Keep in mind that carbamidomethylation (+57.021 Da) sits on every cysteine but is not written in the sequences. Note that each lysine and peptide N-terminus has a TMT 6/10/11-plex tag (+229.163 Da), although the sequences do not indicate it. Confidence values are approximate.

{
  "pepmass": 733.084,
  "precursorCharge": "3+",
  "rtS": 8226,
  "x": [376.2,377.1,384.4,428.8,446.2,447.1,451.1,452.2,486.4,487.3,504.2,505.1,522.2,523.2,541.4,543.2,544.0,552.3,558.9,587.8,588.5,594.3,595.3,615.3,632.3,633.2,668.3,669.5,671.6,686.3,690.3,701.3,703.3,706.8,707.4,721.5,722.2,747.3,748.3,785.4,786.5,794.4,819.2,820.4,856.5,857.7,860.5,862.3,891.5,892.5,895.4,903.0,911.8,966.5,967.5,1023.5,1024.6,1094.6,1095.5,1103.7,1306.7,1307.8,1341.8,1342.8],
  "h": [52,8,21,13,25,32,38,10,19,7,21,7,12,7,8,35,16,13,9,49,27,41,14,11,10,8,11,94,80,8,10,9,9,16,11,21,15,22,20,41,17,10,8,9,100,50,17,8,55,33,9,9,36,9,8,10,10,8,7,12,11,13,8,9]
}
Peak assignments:
376.2	y1
447.1	y2
594.3	y3
707.4	y4
794.4	y5
891.5	y6
446.2	y6 2+
541.4	y7 2+
1341.8	y9
671.6	y9 2+
706.8	y10 2+
486.4	b3
686.3	b5
785.4	b6
558.9	b9 2+
1306.7	b10
911.8	b15 2+
747.3	y11-H2O 2+
668.3	b5-H2O
856.5	b7 or y13 2+
377.1	y1 iso1
487.3	b3 iso1
595.3	y3 iso1
786.5	b6 iso1
892.5	y6 iso1
Assignment: AANVTVAPYW[Trp->Kynurenin]PSLFAK
Certainty: fairly high, 90%
Calculated mass: 2196.2349 Da; Explained intensity: 50%; Backbone bonds with an ion: 11 of 15; Source protein: 60S acidic ribosomal protein P1 (PAPYR_11748, A0ABQ8U5K9); Species: Paratrimastix pyriformis

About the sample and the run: The sample was prepared from Paratrimastix pyriformis. The sample: material: cells; tmt channels: differential centrifugation subcellular fractions (LOPIT). Proteolytic enzyme: trypsin. MS/MS on Orbitrap Fusion, fragmentation by CID. Fragment m/z values are accurate only to about 0.5.